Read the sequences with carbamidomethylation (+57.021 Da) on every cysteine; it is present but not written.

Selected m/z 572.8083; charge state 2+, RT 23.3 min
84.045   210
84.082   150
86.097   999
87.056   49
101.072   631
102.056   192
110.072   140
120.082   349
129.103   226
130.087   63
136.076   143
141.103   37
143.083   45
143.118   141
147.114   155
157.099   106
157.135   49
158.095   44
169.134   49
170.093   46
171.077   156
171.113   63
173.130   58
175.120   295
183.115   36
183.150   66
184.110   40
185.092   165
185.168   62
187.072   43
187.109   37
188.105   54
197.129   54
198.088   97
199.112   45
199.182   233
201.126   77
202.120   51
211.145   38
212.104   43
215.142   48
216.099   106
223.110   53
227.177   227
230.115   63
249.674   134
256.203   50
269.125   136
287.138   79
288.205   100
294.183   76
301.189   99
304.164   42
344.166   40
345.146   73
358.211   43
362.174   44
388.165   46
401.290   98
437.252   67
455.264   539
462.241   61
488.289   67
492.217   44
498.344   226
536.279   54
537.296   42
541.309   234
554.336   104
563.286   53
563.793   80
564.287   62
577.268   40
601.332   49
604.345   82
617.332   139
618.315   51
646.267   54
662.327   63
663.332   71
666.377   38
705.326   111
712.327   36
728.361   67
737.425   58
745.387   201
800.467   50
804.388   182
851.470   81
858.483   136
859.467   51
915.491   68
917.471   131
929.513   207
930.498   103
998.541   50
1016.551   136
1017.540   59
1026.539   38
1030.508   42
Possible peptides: no confident match
Observed mass: 1143.602 Da

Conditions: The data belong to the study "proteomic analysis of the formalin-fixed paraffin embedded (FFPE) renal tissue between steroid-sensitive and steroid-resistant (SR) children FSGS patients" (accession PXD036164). The sample was prepared from Homo sapiens. The sample: material: kidney biopsy, formalin-fixed paraffin-embedded; clinical group: focal segmental glomerulosclerosis (children). Digestion of the proteins employed trypsin. Setup: Q Exactive HF, HCD.